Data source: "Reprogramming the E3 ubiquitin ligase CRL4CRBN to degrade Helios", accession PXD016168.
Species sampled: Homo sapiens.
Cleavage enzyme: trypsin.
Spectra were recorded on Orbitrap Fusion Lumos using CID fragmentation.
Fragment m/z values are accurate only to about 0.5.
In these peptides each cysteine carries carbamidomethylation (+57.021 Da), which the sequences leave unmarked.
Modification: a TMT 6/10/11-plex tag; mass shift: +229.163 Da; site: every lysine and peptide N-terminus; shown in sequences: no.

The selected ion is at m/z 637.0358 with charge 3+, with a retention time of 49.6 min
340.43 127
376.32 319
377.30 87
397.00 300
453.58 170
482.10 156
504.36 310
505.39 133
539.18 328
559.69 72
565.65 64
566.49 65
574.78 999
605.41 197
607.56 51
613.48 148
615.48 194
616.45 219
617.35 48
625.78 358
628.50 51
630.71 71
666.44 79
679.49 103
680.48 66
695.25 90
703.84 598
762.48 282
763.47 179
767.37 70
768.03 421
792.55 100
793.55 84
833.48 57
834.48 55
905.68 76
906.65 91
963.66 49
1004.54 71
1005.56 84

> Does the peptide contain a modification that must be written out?
No, nothing to report.

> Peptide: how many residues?
13 residues in total.

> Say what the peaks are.
376.32  y1
504.36  y2
762.48  y4
833.48  y5
1004.54  y7
566.49  b3
679.49  b4
340.43  b4++
792.55  b5
397.00  b5++
905.68  b6
453.58  b6++
482.10  b7++
539.18  b8++
574.78  b9++
703.84  b11++
767.37  b12++
615.48  y3-H2O
377.30  y1 13C
505.39  y2 13C
763.47  y4 13C

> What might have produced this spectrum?
HQAILLGNAEEQK (0.99)

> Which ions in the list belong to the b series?
b3, b4, b5, b6, b7, b8, b9, b11 and b12.